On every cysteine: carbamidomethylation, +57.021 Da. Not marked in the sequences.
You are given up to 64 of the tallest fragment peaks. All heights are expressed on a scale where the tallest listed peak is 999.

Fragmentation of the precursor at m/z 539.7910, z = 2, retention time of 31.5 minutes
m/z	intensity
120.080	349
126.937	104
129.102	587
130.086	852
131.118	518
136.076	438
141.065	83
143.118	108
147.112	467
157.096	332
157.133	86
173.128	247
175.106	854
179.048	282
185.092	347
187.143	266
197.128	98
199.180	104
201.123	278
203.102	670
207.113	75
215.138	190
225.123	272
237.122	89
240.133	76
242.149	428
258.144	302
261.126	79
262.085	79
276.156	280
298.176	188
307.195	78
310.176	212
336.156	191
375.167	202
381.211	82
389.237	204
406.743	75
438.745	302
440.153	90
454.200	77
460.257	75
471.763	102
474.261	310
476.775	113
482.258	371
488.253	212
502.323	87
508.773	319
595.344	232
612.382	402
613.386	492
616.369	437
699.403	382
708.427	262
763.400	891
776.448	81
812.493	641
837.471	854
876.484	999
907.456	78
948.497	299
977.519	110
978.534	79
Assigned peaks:
- 147.112: y1
- 276.156: y2
- 389.237: y3
- 502.323: y4
- 616.369: y5
- 763.400: y6
- 876.484: y7
- 438.745: y7²⁺
- 977.519: y8
- 203.102: b2
- 129.102: y1-H2O
- 130.086: y1-NH3
- 258.144: y2-H2O
- 699.403: y6-CH4SO
- 185.092: b2-H2O
- 298.176: b3-H2O
- 175.106: a2
- 375.167: int. LM[Oxidation]N
- 488.253: int. LM[Oxidation]NL
Leading candidate: TTLM[Oxidation]NLIEK
Est. probability: 90%
Not ruled out: none found
Molecular formula: C46H83N11O16S
Theoretical neutral mass: 1077.5740 Da
Precursor mass error: -6.1 ppm
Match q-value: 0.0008
From protein: Kelch-like protein 12 (klhl12, A0A2B4SW58)
Protein positions: 1913-1921
Order taken from the database: none
Probably mixed in: LQELITAYK, charge 2, m/z 539.81; its peaks: b2 242.149, y2 310.176, y3 381.211, y4 482.258, y5 595.344, y6 708.427, y7 837.471

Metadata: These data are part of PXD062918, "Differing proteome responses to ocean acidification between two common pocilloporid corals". Origin (species): Stylophora pistillata. Peptides were produced with trypsin as the protease. The method of fragmentation was HCD.